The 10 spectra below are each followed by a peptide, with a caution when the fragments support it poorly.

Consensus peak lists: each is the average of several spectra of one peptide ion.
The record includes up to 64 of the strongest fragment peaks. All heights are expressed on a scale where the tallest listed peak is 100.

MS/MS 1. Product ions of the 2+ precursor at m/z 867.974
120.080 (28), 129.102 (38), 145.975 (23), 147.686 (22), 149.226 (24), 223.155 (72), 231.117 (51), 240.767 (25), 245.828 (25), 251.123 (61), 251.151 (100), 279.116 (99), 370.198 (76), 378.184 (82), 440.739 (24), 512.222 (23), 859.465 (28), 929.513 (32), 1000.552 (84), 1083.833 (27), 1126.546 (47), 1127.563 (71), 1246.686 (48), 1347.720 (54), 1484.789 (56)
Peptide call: HLHTFVAVAQQGTLGR (confidence 0.90)
Protein match: Uncharacterized HTH-type transcriptional regulator YdcI (ydcI, P77171) | Order not fixed by the main ion series: H1-L2, F5-V6, V8-R16
Marked peaks: 929.513 y9 | 1000.552 y10 | 1246.686 y12 | 1347.720 y13 | 1484.789 y14 | 251.151 b2 | 370.198 b3-18 | 223.155 a2 | 859.465 prec-17^2 | 120.080 immonium F

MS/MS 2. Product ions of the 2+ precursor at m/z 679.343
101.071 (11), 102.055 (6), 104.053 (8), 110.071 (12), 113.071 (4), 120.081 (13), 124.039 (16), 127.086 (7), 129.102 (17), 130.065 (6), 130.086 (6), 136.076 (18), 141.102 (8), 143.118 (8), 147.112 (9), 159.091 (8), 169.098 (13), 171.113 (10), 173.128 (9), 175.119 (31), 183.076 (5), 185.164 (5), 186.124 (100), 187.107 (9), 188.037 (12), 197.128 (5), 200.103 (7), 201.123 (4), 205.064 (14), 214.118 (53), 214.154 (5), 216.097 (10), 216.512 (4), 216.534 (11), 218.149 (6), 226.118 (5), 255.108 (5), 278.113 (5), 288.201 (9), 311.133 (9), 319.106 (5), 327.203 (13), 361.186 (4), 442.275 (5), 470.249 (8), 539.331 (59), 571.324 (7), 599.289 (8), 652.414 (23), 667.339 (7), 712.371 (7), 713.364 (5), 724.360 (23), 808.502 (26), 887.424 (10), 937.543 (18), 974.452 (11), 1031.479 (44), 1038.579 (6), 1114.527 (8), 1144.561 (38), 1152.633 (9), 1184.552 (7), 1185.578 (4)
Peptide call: GM[Oxidation]N[Deamidated]TEGVLPGPLR (confidence 0.99)
Protein match: L-serine dehydratase 1 (sdaA, P16095) | Order not fixed by the main ion series: G1-M2, G6-V7, G10-P11
Marked peaks: 175.119 y1 | 288.201 y2 | 442.275 y4 | 539.331 y5 | 652.414 y6 | 808.502 y8 | 937.543 y9 | 1038.579 y10 | 205.064 b2 | 102.055 immonium E | 104.053 immonium M
Looks chimeric with: NVLGSYGYSEIR, 2+, precursor 679.34. Ions: 214.118 b2 | 327.203 b3 | 667.339 y5 | 724.360 y6 | 887.424 y7 | 974.452 y8 | 1031.479 y9 | 1144.561 y10

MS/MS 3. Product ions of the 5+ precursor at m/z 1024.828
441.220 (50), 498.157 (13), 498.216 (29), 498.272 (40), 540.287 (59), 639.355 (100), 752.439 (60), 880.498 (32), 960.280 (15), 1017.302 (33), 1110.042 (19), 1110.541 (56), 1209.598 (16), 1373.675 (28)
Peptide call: HC[Carbamidomethyl]EEC[Carbamidomethyl]EDGLENYC[Carbamidomethyl]DHMTGTYN[Deamidated]SPTPDEPGHTLGGYSQQIVVHER (confidence 0.30); or HC[Carbamidomethyl]EEC[Carbamidomethyl]EDGLEN[Deamidated]YC[Carbamidomethyl]DHMTGTYNSPTPDEPGHTLGGYSQQIVVHER (confidence 0.30); or anything else (confidence 0.40)
Same sequence; the site is what is uncertain.
Marked peaks (best match): 441.220 y3 | 540.287 y4 | 639.355 y5 | 752.439 y6 | 880.498 y7 | 1110.042 y20^2 | 960.280 b7 | 1017.302 b8

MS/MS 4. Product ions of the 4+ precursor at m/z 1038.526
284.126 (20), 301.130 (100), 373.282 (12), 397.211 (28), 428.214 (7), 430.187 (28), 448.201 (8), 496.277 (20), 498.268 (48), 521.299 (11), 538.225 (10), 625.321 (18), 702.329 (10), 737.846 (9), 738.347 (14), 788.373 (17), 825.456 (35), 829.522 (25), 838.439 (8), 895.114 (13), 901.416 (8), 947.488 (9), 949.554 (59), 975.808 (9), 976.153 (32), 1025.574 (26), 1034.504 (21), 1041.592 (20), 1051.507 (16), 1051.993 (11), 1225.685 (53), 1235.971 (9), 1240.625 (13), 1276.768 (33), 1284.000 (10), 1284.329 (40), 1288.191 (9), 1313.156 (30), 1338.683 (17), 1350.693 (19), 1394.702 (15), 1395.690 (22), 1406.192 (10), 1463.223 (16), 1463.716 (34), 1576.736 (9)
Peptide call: HYFGINWDRDVATPEIADIRN[Deamidated]VVAGDPSPDGQGTLLIK (confidence 0.50); or HYFGIN[Deamidated]WDRDVATPEIADIRNVVAGDPSPDGQGTLLIK (confidence 0.40)
Same sequence; the site is what is uncertain.
Marked peaks (best match): 373.282 y3 | 829.522 y8 | 1041.592 y10 | 521.299 y10^2 | 1225.685 y12 | 1284.329 y36^3 | 1338.683 y37^3 | 301.130 b2 | 448.201 b3 | 702.329 b11^2 | 737.846 b12^2 | 788.373 b13^2 | 901.416 b15^2 | 895.114 b23^3 | 1406.192 b25^2 | 1463.716 b26^2 | 976.153 b26^3 | 825.456 y17-17^2 | 430.187 b3-18 | 738.347 b12^2+i

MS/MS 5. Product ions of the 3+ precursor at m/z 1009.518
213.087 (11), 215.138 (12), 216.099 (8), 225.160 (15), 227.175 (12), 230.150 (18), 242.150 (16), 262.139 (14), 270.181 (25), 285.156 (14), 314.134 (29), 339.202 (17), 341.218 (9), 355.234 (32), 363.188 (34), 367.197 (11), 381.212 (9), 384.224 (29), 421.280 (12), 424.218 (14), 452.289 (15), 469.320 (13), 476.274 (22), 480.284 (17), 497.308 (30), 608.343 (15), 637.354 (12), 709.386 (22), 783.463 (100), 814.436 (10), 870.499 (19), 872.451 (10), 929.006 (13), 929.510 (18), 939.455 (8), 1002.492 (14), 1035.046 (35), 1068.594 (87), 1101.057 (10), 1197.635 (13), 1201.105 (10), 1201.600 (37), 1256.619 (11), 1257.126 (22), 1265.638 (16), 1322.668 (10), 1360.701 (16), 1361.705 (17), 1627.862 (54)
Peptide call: GVLNLQSN[Deamidated]MPDTKPGLYEPTSPPIITDK (confidence 0.99)
Protein match: Quinoprotein glucose dehydrogenase (gcd, P15877) | Order not fixed by the main ion series: G1-L3, S7-M9, P10-D11, T12-K13, P14-L16, P19-T20, P22-I24, D27-K28
Marked peaks: 262.139 y2 | 363.188 y3 | 476.274 y4 | 783.463 y7 | 870.499 y8 | 1068.594 y10 | 1197.635 y11 | 1360.701 y12 | 1627.862 y15 | 814.436 y15^2 | 929.006 y17^2 | 1035.046 y19^2 | 1201.600 y22^2 | 1265.638 y23^2 | 270.181 b3 | 384.224 b4 | 497.308 b5 | 1256.619 y23-18^2 | 1257.126 y23-17^2 | 367.197 b4-17 | 480.284 b5-17 | 608.343 b6-17 | 469.320 a5 | 213.087 PD internal | 215.138 IT internal | 216.099 QS internal | 227.175 II internal | 230.150 TK internal | 242.150 LQ internal | 314.134 PDT internal | 341.218 LNL internal | 421.280 PPII internal | 637.354 PPIITD internal | 929.510 y17^2+i | 1361.705 y12+i

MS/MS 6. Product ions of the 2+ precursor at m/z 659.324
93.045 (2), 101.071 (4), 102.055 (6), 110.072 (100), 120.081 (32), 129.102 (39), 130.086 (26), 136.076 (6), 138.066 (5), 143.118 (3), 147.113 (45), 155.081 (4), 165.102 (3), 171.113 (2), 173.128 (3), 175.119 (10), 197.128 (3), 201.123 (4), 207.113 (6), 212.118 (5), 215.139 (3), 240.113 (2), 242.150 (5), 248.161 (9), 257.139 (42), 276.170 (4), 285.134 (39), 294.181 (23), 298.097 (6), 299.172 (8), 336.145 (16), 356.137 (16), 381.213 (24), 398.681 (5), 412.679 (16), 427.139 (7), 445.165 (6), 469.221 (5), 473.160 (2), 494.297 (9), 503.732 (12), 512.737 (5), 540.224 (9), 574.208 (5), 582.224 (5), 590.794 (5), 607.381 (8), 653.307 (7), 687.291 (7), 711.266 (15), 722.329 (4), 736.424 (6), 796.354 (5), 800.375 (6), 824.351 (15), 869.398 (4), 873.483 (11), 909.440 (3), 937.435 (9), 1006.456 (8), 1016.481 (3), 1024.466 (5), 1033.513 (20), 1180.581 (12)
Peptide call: HFC[Carbamidomethyl]HELLSFK (confidence 0.99)
Protein match: Hydroxyethylthiazole kinase (thiM, P76423) | Order not fixed by the main ion series: none
Marked peaks: 147.113 y1 | 294.181 y2 | 381.213 y3 | 494.297 y4 | 607.381 y5 | 736.424 y6 | 873.483 y7 | 1033.513 y8 | 1180.581 y9 | 590.794 y9^2 | 285.134 b2 | 445.165 b3 | 582.224 b4 | 711.266 b5 | 356.137 b5^2 | 824.351 b6 | 412.679 b6^2 | 937.435 b7 | 469.221 b7^2 | 1024.466 b8 | 512.737 b8^2 | 129.102 y1-18 | 130.086 y1-17 | 276.170 y2-18 | 1016.481 y8-17 | 1006.456 b8-18 | 503.732 b8-18^2 | 257.139 a2 | 796.354 a6 | 909.440 a7 | 173.128 LS-28 internal | 201.123 LS internal | 298.097 C[Carbamidomethyl]H internal | 427.139 C[Carbamidomethyl]HE internal | 540.224 C[Carbamidomethyl]HEL internal | 574.208 FC[Carbamidomethyl]HE internal | 102.055 immonium E | 110.072 immonium H | 120.081 immonium F

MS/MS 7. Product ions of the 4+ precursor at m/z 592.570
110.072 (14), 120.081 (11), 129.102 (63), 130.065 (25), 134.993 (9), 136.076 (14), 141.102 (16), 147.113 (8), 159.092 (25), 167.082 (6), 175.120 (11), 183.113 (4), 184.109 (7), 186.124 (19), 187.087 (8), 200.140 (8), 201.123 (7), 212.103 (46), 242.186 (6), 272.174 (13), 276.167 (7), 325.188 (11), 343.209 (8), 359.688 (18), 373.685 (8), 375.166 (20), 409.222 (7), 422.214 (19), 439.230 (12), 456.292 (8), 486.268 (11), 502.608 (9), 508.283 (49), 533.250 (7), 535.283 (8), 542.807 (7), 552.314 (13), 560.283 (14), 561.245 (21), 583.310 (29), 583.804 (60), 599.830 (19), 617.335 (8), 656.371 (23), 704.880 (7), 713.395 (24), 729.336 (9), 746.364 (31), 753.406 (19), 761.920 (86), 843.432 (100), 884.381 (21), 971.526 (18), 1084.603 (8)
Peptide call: GKPNYWVPNLNLKPENNITR (confidence 0.99)
Order not fixed by the main ion series: G1-K2, P3-Y5, P14-E15, N16-I18
Marked peaks: 175.120 y1 | 276.167 y2 | 617.335 y5 | 843.432 y7 | 971.526 y8 | 486.268 y8^2 | 1084.603 y9 | 542.807 y9^2 | 599.830 y10^2 | 656.371 y11^2 | 713.395 y12^2 | 761.920 y13^2 | 508.283 y13^3 | 186.124 b2 | 560.283 b5 | 746.364 b6 | 373.685 b6^2 | 704.880 y12-17^2 | 753.406 y13-17^2 | 729.336 b6-17 | 184.109 PN-28 internal | 212.103 PN internal | 242.186 LK internal | 325.188 PNL internal | 375.166 PNY internal | 439.230 PNLN internal | 552.314 PNLNL internal | 561.245 PNYW internal | 136.076 immonium Y | 159.092 immonium W

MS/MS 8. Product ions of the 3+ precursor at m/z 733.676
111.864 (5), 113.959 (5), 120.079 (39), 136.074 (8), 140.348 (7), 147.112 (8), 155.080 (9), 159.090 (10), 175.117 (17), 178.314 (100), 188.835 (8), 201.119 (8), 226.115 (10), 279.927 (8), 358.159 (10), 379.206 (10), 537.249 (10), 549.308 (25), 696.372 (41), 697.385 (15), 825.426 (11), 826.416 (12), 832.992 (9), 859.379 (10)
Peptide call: GPAWANSLFEDN[Deamidated]AEFGLGFR (confidence 0.50); or GPAWAN[Deamidated]SLFEDNAEFGLGFR (confidence 0.40)
Same sequence; the site is what is uncertain.
Protein match: Probable pyruvate-flavodoxin oxidoreductase (ydbK, P52647)
Marked peaks (best match): 175.117 y1 | 379.206 y3 | 549.308 y5 | 696.372 y6 | 825.426 y7 | 155.080 b2 | 226.115 b3 | 201.119 SL internal | 120.079 immonium F | 159.090 immonium W | 697.385 y6+i

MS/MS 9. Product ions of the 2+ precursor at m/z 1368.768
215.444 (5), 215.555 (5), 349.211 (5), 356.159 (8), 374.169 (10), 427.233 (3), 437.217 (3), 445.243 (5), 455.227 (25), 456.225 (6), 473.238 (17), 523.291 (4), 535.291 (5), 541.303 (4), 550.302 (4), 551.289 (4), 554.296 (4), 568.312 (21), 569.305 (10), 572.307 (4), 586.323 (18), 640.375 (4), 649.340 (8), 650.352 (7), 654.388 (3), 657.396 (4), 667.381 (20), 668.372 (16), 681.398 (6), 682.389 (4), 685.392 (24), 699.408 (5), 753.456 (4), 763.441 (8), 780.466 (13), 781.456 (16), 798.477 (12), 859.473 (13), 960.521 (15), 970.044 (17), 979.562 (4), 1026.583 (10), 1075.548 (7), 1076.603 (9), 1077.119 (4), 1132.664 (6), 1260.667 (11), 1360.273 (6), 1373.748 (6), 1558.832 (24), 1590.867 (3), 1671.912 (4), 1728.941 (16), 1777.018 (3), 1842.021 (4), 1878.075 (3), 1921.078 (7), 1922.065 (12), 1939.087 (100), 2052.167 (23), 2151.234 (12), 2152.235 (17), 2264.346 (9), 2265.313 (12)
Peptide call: GTNTVIVLPIGIGQLGKDTPINWTTK (confidence 0.99)
Protein match: Probable L,D-transpeptidase YbiS (ybiS, P0AAX8) | Order not fixed by the main ion series: G1-T4, G13-Q14, G16-K17, P20-I21, T24-K26
Marked peaks: 349.211 y3 | 535.291 y4 | 649.340 y5 | 859.473 y7 | 960.521 y8 | 1075.548 y9 | 1260.667 y11 | 1373.748 y12 | 1558.832 y14 | 1671.912 y15 | 1728.941 y16 | 1842.021 y17 | 1939.087 y18 | 970.044 y18^2 | 2052.167 y19 | 1026.583 y19^2 | 2151.234 y20 | 1132.664 y21^2 | 374.169 b4 | 473.238 b5 | 586.323 b6 | 685.392 b7 | 798.477 b8 | 1777.018 b18 | 1878.075 b19 | 1921.078 y18-18 | 1922.065 y18-17 | 356.159 b4-18 | 455.227 b5-18 | 568.312 b6-18 | 667.381 b7-18 | 668.372 b7-17 | 780.466 b8-18 | 781.456 b8-17 | 979.562 b20-17^2 | 445.243 a5 | 657.396 a7 | 1360.273 prec-17^2 | 456.225 b5-18+i | 650.352 y5+i | 2152.235 y20+i

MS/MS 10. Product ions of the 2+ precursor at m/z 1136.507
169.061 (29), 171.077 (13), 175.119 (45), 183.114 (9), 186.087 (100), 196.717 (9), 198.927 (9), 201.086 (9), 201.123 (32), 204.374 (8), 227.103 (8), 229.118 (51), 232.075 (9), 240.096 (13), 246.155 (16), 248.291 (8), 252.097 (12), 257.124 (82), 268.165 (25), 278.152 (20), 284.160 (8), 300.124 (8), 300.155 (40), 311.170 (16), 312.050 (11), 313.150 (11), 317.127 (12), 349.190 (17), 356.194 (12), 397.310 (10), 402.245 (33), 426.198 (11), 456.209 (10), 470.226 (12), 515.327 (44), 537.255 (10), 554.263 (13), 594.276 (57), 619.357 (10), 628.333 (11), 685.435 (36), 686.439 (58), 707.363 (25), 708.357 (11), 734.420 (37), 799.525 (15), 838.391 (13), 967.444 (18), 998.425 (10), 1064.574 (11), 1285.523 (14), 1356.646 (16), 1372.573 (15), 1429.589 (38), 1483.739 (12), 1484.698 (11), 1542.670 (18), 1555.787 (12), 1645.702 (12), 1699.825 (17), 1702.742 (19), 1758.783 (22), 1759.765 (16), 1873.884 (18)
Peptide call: GQAVGTN[Deamidated]TIGSSEAC[Carbamidomethyl]MLGGMAMK (confidence 0.99)
Order not fixed by the main ion series: G1-Q2, G5-T6, N7-T8, S12-A14, G19-M20, M22-K23
Marked peaks: 278.152 y2 | 349.190 y3 | 537.255 y5 | 594.276 y6 | 707.363 y7 | 838.391 y8 | 998.425 y9 | 1285.523 y12 | 1372.573 y13 | 1429.589 y14 | 1542.670 y15 | 1758.783 y17 | 186.087 b2 | 257.124 b3 | 356.194 b4 | 169.061 b2-17 | 240.096 b3-17 | 317.127 GGMA internal | 708.357 y7+i | 1759.765 y17+i

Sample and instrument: Sample origin: Escherichia coli. Fragmentation type: HCD.